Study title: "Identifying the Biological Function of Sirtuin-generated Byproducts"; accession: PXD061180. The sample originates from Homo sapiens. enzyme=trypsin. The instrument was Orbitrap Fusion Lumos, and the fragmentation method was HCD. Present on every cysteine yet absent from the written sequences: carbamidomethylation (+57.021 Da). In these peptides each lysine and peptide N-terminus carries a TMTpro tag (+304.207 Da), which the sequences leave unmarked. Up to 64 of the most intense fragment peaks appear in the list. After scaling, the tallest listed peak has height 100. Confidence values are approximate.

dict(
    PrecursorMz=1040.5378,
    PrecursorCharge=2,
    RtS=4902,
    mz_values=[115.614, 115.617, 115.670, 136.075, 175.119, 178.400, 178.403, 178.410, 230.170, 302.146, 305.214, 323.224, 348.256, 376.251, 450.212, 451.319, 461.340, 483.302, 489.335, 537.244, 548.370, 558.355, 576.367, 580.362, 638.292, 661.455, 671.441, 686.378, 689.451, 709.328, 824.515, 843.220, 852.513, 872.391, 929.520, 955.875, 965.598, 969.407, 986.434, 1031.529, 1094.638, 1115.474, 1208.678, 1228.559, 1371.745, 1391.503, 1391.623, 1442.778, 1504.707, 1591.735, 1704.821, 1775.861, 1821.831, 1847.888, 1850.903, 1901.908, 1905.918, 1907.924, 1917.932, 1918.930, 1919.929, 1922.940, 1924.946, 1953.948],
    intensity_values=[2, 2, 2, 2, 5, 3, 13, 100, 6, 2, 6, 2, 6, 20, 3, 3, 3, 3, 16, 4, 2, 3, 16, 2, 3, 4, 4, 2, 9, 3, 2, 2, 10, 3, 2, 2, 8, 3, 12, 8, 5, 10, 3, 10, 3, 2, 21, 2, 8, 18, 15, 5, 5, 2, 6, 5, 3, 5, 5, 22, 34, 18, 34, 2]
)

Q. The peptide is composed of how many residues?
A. Residues: 16.

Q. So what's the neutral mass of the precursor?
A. 2079.061 Da, found by subtracting 1.00728 from the m/z and multiplying the difference by 2.

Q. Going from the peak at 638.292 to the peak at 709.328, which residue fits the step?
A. The distance between the peaks is 71.036, which fits the residue mass of alanine (A), 71.037.

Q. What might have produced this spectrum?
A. ALSIYLENYATSMGSR
How sure: 99%
Alternative assignments: none found

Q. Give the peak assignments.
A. [(136.075, "imm. Y"), (175.119, "y(1)"), (302.146, "y(3)-17"), (305.214, "cleaved tag"), (348.256, "a(1)"), (376.251, "b(1)"), (450.212, "y(4)"), (461.340, "a(2)"), (489.335, "b(2)"), (537.244, "y(5)"), (548.370, "a(3)"), (558.355, "b(3)-18"), (576.367, "b(3)"), (638.292, "y(6)"), (661.455, "a(4)"), (671.441, "b(4)-18"), (689.451, "b(4)"), (709.328, "y(7)"), (824.515, "a(5)"), (852.513, "b(5)"), (872.391, "y(8)"), (965.598, "b(6)"), (969.407, "y(9)-17"), (986.434, "y(9)"), (1031.529, "precursor-18(2+)"), (1094.638, "b(7)"), (1115.474, "y(10)"), (1208.678, "b(8)"), (1228.559, "y(11)"), (1371.745, "b(9)"), (1391.623, "y(12)"), (1442.778, "b(10)"), (1504.707, "y(13)"), (1591.735, "y(14)"), (1704.821, "y(15)")]